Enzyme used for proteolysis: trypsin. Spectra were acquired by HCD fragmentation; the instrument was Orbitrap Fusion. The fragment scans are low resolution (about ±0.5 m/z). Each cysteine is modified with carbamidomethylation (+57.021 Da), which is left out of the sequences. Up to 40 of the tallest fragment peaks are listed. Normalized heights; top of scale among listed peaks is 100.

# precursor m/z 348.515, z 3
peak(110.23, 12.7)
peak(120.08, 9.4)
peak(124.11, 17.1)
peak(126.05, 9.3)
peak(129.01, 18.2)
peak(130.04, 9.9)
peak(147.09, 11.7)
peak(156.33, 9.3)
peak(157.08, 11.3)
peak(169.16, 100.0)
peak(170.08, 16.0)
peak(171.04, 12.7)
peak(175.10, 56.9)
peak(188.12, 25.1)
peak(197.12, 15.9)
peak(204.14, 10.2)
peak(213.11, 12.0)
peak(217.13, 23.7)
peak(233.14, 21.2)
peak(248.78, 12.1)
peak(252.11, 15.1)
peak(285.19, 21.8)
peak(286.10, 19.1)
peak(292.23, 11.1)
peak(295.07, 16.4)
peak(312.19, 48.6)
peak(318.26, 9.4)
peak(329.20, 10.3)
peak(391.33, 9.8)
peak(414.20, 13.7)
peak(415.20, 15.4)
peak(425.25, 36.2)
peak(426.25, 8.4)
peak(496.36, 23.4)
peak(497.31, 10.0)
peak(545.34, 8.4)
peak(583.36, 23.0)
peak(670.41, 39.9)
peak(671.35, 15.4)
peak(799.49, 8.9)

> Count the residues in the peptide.
A total of 9 residues.

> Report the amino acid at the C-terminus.
That is arginine (R).

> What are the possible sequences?
LMESSALHR, probability 0.99

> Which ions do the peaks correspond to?
175.10,y1
312.19,y2
670.41,y6
425.25,y3
217.13,a2
496.36,y4
583.36,y5
671.35,y6+i
110.23,immonium H
248.78,y4²⁺
213.11,y3²⁺
157.08,y1-H2O or y2²⁺
292.23,y5²⁺
497.31,y4+i
391.33,y7-H2O²⁺
799.49,y7
426.25,y3+i

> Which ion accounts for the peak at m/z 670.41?
m/z 670.41 represents y6, namely the last 6 residues (SSALHR), charge 1+.

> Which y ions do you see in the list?
y1, y2, y3, y4, y5, y6 and y7.

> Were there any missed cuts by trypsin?
No, none.